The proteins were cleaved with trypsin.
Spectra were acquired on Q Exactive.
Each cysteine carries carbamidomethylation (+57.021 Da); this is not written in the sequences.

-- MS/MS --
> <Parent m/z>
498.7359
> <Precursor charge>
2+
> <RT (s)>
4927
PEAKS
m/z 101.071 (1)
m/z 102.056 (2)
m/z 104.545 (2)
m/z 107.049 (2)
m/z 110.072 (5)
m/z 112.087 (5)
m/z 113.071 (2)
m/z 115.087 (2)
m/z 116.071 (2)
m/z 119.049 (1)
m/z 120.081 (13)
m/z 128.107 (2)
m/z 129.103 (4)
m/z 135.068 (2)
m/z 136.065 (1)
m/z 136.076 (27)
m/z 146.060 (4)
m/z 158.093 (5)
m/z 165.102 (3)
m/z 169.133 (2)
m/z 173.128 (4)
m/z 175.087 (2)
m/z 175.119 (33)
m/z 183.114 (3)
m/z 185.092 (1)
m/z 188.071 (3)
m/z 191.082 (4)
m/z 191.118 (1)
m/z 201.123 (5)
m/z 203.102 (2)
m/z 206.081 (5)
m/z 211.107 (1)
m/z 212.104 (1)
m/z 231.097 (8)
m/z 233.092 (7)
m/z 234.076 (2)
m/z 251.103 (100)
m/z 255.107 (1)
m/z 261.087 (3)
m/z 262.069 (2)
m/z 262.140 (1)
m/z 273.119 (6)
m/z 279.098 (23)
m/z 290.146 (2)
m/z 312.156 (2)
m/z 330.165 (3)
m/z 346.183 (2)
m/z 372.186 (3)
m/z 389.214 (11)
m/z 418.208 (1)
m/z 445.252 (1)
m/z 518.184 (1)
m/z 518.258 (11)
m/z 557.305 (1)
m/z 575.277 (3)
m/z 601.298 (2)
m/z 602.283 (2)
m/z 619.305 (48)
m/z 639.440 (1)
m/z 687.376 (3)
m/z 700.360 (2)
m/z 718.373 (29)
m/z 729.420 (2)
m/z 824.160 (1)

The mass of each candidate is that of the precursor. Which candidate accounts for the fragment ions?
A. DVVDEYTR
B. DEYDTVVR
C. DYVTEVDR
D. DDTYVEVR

The answer is C.

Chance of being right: 99%
Annotated peaks:
ion	m/z
imm. E	102.056
imm. R-NH3	112.087
imm. Y	136.076
y1-NH3	158.093
VT-CO internal	173.128
y1	175.119
VT-H2O internal	183.114
VT internal	201.123
TE-CO internal	203.102
TE internal	231.097
a2	251.103
b2-H2O	261.087
y2-NH3	273.119
b2	279.098
y2	290.146
VTE-H2O internal	312.156
VTE internal	330.165
y3-NH3	372.186
y3	389.214
y4	518.258
y5-H2O	601.298
y5-NH3	602.283
y5	619.305
y6-H2O	700.360
y6	718.373